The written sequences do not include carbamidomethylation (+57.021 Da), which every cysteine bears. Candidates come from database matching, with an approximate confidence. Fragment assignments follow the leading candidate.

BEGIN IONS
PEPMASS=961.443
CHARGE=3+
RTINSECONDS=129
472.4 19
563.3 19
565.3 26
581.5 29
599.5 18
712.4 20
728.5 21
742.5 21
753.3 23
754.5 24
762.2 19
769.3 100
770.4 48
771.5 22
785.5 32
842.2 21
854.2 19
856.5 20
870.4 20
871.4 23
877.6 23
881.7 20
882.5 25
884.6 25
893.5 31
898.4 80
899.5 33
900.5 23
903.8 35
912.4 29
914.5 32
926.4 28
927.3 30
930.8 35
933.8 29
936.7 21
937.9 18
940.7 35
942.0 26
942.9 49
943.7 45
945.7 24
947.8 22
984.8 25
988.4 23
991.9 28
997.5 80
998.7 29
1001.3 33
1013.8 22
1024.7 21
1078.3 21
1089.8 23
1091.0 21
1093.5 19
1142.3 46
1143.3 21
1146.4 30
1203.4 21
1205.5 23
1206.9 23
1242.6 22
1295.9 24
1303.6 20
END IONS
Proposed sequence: no reliable match

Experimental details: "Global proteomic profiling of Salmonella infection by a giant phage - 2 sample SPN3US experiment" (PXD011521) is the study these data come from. Cleaved with trypsin. The mass spectrometer used for acquisition was LTQ Orbitrap Velos. Expect fragment mass errors of up to 0.5 m/z.